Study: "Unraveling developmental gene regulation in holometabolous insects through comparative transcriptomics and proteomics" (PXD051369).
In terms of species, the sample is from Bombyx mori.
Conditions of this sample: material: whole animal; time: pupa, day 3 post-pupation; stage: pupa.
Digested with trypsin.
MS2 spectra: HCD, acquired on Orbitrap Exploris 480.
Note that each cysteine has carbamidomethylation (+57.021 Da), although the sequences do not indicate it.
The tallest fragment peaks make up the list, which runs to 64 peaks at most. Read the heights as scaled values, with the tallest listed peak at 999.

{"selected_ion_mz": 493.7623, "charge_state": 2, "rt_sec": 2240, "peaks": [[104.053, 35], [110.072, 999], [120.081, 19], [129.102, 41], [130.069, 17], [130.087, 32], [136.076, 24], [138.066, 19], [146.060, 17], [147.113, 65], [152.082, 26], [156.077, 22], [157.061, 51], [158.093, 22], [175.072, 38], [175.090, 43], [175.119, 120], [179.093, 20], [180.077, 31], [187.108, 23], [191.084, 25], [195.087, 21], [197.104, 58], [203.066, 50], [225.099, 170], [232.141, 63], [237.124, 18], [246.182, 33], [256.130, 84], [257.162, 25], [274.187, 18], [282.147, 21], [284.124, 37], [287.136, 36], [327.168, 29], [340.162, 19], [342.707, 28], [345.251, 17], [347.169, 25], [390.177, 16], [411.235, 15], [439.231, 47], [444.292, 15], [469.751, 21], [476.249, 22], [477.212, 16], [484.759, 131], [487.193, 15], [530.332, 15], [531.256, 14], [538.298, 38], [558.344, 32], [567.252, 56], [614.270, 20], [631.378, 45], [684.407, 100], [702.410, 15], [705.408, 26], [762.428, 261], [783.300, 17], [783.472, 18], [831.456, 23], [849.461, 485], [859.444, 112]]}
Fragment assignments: 175.119 [y1], 274.187 [y2], 444.292 [y4], 705.408 [y6], 762.428 [y7], 849.461 [y8], 225.099 [b2], 614.270 [b6], 158.093 [y1-NH3], 257.162 [y2-NH3], 831.456 [y8-H2O], 197.104 [a2], 484.759 [precursor-H2O(2+)], 390.177 [int GFNA], 110.072 [Imm-H], 120.081 [Imm-F]
Proposed peptide: HSGFNAVVR
Reliability: 99%
Other candidates: nothing close
Modified residues: none
Formula: C43H67N15O12
Precursor error: +0.7 ppm
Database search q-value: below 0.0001
Measured neutral mass: 985.510 Da
Order not shown by the fragments: F4-N5